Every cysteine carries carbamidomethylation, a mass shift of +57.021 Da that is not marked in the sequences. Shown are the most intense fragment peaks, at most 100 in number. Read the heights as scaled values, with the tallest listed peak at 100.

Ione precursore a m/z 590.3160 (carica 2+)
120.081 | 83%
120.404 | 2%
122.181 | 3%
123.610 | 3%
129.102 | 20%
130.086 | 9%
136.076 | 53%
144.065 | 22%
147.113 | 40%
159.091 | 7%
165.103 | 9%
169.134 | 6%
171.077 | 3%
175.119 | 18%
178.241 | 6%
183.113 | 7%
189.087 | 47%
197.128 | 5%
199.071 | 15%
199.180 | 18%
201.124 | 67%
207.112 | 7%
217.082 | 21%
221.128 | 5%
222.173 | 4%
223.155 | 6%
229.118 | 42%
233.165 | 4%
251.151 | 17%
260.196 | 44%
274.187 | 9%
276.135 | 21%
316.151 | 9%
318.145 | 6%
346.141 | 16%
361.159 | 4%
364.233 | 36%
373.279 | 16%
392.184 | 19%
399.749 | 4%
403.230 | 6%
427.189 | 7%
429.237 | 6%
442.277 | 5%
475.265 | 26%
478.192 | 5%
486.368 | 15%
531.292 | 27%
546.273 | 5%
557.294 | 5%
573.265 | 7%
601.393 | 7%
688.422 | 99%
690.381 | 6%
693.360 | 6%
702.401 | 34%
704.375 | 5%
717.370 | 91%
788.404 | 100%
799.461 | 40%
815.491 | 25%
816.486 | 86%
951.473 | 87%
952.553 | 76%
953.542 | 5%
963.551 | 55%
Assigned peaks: 688.422: y6, 816.486: y7, 120.081: imm F, 963.551: y8, 189.087: a2, 260.196: y2, 799.461: y7-NH3, 147.113: y1, 217.082: b2, 129.102: y1-H2O, 346.141: b3-H2O, 373.279: y3, 486.368: y4, 199.071: b2-H2O, 316.151: int(SDI), 130.086: y1-NH3, 601.393: y5, 429.237: int(SDII), 478.192: int(FQSD)
Possible identities: {"DTFQSDIILK": 0.99}
PTMs: none
Error: -0.7 ppm
Bond coverage: 8 of 9
Order not shown by the fragments: D1-T2

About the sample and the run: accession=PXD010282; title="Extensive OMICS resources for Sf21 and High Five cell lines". Species listed for the study: Spodoptera frugiperda and Trichoplusia ni. For digestion, trypsin was used. Processing: isotope clusters collapsed and converted to charge 1; other peaks left as measured.